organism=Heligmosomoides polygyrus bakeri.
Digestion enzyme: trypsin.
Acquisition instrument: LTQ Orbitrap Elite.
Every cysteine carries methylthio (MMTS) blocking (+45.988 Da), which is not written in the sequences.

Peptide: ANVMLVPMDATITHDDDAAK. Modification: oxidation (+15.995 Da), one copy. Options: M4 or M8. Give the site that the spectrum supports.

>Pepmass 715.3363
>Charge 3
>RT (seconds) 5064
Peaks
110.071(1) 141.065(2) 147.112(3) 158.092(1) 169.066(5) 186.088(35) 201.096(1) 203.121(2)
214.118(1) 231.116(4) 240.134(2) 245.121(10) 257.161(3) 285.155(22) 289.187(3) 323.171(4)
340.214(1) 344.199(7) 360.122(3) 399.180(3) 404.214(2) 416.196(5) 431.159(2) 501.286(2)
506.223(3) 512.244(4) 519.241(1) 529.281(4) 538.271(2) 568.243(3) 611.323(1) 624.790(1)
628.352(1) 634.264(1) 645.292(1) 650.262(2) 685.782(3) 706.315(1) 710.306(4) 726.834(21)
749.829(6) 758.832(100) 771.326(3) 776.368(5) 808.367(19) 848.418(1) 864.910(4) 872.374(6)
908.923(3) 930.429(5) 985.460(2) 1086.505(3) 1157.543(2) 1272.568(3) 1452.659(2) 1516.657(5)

The modified site is M8, giving ANVMLVPM(ox)DATITHDDDAAK. The observation of y14^2 at 758.832, y15^2 at 808.367 and y14 at 1516.657 is consistent with M8 and inconsistent with M4.

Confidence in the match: secure, 99%
Assigned peaks: 147.112: y1, 289.187: y3, 404.214: y4, 519.241: y5, 634.264: y6, 771.326: y7, 872.374: y8, 985.460: y9, 1086.505: y10, 1157.543: y11, 1272.568: y12, 710.306: y13^2, 1516.657: y14, 758.832: y14^2, 808.367: y15^2, 864.910: y16^2, 930.429: y17^2, 186.088: b2, 285.155: b3, 416.196: b4, 529.281: b5, 628.352: b6, 1452.659: y14-CH4SO, 726.834: y14-CH4SO^2, 749.829: y14-H2O^2, 776.368: y15-CH4SO^2, 611.323: b6-NH3, 158.092: a2, 257.161: a3, 501.286: a5, 203.121: internal-VM-CO, 214.118: internal-NV, 231.116: internal-VM, 344.199: internal-VML, 360.122: internal-PM(ox)D, 431.159: internal-PM(ox)DA, 645.292: internal-PM(ox)DATI, 110.071: imm. H